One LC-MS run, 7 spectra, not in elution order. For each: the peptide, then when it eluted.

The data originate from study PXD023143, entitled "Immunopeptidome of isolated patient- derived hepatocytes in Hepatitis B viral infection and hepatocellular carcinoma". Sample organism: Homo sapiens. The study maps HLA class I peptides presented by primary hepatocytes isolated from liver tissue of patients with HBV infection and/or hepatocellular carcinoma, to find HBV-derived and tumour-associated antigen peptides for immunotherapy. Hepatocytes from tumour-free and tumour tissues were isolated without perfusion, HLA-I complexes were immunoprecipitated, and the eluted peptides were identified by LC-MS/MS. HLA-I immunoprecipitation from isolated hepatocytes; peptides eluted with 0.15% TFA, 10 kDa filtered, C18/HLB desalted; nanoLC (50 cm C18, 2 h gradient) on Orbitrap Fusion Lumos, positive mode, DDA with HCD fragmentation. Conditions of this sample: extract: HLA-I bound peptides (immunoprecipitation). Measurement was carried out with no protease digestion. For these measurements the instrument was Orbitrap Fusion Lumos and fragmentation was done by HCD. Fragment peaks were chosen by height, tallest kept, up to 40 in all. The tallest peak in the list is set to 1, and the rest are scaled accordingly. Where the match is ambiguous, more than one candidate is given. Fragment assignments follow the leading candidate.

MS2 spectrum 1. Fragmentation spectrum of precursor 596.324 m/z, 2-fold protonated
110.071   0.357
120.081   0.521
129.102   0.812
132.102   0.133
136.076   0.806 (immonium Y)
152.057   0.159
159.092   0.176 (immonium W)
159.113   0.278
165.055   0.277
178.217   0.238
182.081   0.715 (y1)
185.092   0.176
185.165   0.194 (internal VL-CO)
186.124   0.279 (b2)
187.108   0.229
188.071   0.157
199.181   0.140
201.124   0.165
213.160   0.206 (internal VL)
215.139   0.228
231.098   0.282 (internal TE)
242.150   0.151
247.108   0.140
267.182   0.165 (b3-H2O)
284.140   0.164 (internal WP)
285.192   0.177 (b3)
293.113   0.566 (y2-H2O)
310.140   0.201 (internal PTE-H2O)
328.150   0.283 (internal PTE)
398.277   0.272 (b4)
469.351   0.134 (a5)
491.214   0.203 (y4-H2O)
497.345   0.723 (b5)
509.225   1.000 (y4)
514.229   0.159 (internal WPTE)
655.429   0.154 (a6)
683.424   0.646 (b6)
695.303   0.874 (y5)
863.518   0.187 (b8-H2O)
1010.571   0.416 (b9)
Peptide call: GKVLVWPTEY (99%)
RT: 71.0 min

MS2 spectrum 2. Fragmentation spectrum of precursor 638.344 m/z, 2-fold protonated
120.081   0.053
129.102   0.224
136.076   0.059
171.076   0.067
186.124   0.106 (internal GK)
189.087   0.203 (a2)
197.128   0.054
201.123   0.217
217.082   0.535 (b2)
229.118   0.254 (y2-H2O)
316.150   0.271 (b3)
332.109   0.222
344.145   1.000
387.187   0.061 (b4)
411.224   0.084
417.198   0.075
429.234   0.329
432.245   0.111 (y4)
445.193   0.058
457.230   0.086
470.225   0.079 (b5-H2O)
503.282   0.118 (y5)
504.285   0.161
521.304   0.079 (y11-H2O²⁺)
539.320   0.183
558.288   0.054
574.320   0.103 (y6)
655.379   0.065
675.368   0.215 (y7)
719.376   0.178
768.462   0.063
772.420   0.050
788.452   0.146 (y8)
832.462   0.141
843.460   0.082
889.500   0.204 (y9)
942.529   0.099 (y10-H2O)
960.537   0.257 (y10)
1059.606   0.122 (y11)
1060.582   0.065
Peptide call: SEVATLTAAGKEV (99%)
RT: 51.5 min

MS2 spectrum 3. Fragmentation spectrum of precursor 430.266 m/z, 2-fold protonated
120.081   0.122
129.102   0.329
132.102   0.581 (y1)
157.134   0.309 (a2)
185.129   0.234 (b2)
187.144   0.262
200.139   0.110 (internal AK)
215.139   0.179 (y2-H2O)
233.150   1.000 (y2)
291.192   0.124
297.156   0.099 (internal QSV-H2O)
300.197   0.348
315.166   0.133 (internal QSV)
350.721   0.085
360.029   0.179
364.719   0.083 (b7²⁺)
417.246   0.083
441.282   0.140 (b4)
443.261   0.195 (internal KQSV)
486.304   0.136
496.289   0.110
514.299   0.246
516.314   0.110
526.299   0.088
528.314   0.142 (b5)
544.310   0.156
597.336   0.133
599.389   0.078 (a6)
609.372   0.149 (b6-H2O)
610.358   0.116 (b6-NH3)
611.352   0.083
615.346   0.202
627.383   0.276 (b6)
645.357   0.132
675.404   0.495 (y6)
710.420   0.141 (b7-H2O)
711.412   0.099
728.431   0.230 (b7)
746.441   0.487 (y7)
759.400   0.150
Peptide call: IAKQSVTI (99%)
RT: 40.2 min

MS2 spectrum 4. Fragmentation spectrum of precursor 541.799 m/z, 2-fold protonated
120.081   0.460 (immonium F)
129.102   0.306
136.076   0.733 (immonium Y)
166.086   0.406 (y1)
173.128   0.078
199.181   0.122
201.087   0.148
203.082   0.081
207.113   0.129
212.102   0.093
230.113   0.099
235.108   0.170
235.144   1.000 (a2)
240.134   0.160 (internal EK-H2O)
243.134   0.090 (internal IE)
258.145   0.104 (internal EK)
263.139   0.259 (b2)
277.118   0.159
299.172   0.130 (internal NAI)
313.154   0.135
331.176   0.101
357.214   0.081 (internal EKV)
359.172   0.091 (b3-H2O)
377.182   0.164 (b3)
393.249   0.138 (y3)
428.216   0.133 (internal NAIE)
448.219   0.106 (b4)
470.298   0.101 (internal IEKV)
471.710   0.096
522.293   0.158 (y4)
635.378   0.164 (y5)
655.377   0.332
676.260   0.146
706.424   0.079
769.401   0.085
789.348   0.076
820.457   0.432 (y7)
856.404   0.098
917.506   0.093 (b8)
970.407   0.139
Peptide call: YVNAIEKVF (99%)
RT: 67.6 min

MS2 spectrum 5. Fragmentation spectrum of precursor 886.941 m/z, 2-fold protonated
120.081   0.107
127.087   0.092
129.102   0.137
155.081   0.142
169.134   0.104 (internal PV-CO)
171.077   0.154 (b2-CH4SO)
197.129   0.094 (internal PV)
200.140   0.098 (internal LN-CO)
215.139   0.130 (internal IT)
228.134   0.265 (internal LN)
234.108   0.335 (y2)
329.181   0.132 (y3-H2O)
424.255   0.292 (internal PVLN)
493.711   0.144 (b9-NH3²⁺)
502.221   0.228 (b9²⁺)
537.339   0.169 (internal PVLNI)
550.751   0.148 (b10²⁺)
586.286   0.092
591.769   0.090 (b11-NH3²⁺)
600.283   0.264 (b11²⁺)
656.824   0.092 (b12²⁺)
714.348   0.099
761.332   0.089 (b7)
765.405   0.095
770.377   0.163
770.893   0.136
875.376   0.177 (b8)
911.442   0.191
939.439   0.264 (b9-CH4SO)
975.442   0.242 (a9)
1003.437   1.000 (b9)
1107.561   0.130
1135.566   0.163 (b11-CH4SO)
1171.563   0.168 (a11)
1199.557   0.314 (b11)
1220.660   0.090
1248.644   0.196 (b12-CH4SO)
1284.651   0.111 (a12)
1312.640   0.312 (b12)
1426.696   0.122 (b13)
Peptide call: SM[Oxidation]ANRGQNQPVLNITN (99%)
RT: 47.3 min

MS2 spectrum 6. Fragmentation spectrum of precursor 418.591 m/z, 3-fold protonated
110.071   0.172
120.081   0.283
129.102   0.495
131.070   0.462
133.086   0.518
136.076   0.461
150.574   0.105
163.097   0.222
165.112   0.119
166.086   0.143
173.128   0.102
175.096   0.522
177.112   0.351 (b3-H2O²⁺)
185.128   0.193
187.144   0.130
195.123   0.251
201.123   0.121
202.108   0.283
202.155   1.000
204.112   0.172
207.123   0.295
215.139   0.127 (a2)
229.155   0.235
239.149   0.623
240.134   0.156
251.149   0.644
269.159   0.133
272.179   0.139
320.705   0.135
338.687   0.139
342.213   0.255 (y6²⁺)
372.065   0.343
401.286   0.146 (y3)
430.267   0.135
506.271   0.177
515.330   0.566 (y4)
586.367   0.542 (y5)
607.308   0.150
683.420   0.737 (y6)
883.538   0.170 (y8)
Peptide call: IEKTVPANIRL (99%)
RT: 51.8 min

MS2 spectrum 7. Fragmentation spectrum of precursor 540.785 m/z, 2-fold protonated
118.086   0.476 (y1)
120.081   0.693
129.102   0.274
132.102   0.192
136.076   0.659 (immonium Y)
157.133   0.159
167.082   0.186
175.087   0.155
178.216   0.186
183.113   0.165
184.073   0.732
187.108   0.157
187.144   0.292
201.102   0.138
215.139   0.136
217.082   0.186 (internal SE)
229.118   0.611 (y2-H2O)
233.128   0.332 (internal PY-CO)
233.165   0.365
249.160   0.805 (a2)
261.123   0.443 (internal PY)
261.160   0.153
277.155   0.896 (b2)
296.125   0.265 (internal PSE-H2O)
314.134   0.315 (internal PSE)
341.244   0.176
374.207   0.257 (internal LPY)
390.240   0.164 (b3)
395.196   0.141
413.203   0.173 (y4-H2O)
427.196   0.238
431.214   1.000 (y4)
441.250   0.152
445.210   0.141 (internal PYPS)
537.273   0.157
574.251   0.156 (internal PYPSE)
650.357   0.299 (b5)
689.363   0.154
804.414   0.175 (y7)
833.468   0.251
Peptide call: YLLPYPSEV (99%)
RT: 82.2 min